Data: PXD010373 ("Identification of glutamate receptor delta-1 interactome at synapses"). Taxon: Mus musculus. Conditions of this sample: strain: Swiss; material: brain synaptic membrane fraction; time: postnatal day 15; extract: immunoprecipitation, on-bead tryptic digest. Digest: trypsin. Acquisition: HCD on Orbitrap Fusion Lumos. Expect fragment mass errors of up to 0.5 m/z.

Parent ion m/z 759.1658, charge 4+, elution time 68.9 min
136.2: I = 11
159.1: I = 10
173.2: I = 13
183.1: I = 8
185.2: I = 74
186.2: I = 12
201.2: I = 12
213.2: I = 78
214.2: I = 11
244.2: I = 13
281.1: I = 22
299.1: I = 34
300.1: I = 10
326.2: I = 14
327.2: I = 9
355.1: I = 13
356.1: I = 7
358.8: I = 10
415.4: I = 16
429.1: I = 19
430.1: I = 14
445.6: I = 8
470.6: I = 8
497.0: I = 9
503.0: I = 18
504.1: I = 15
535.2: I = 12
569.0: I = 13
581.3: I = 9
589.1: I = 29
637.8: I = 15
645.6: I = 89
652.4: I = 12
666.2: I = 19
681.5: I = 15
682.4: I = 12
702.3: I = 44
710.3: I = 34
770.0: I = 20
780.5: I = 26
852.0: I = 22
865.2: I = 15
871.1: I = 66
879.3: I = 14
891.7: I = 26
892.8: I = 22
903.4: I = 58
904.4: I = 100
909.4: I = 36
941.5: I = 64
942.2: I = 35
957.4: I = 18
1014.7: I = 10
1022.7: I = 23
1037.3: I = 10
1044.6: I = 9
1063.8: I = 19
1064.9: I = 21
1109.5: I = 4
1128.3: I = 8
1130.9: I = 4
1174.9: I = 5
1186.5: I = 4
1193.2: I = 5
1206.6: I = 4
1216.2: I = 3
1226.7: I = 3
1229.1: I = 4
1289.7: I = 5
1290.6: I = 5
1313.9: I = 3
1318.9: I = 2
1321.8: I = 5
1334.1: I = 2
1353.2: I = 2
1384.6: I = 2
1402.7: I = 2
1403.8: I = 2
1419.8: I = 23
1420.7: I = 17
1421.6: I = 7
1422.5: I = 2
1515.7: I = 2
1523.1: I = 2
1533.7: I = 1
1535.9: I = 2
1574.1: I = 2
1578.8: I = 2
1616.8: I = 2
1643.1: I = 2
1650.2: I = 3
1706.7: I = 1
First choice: VILPPRPGPQPLVHIPEEGVQAGAGLS[+79.9663]PK (prob. 95%)
Modified residues: phosphorylation on S27
Elemental formula: C135H222N37O40P
Monoisotopic mass: 3032.6212 Da
Mass error: +4.2 ppm
Share of listed intensity explained: 30%
Cleavages seen: 8 of 28
Neutral mass: 3032.634 Da
Fragment annotation: a2 (185.2), b2 (213.2), y2 (244.2), b3 (326.2), y5 (581.3), y6 (652.4), y14 2+ (710.3), y8 (780.5), y26-H3PO4 3+ or y25 3+ (871.1), y18 2+ or y27 3+ (941.5), b20 2+ (1063.8), y23-H3PO4 2+ (1130.9), y14-H3PO4 (1321.8), y14 (1419.8), y14 isotope (1420.7)